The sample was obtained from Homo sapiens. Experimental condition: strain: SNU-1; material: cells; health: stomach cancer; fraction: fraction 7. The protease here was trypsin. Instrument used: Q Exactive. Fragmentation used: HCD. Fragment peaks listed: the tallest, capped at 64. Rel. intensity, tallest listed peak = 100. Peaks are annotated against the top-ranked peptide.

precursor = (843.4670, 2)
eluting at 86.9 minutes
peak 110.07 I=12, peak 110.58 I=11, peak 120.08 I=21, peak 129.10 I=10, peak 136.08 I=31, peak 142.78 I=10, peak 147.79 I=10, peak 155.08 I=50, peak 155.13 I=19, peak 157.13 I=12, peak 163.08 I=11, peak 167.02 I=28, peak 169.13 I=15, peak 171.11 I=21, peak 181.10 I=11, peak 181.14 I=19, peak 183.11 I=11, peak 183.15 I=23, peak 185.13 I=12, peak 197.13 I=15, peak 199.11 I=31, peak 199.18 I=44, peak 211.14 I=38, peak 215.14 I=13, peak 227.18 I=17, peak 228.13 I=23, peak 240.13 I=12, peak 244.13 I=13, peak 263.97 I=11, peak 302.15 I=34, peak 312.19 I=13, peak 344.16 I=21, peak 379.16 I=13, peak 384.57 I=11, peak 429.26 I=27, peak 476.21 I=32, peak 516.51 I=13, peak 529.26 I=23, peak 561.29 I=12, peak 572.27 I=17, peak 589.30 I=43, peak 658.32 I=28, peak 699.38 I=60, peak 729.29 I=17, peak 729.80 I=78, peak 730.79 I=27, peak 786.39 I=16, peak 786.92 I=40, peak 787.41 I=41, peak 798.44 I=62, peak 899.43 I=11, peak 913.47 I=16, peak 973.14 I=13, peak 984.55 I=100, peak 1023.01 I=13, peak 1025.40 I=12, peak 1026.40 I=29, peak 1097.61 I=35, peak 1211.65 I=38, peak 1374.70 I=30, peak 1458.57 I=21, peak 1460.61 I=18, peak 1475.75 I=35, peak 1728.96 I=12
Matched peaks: 136.08 is Imm-Y, 155.13 is y1, 183.15 is a2, 211.14 is b2, 312.19 is b3, 379.16 is internal TYN, 476.21 is internal PTYN, 529.26 is y5, 572.27 is b5-NH3, 589.30 is b5, 699.38 is y7, 786.92 is y15^2+, 798.44 is y8, 984.55 is y10, 1097.61 is y11, 1211.65 is y12, 1475.75 is y14
Peptide call: IPTYNISVVGLSGTEK(+8) (high)
Mods: a heavy SILAC label on K16
Calculated mass: 1684.9127 Da
Precursor mass error: +4.0 ppm
Explained intensity: 40%
Bonds covered: 10 of 15
Protein match: Rho GTPase-activating protein 35 (ARHGAP35, Q9NRY4)
Location: 11-26
Protein's organism: Homo sapiens
Measured neutral mass: 1684.919 Da
Residues the ladder does not order: S7-V8, G10-L11, S12-E15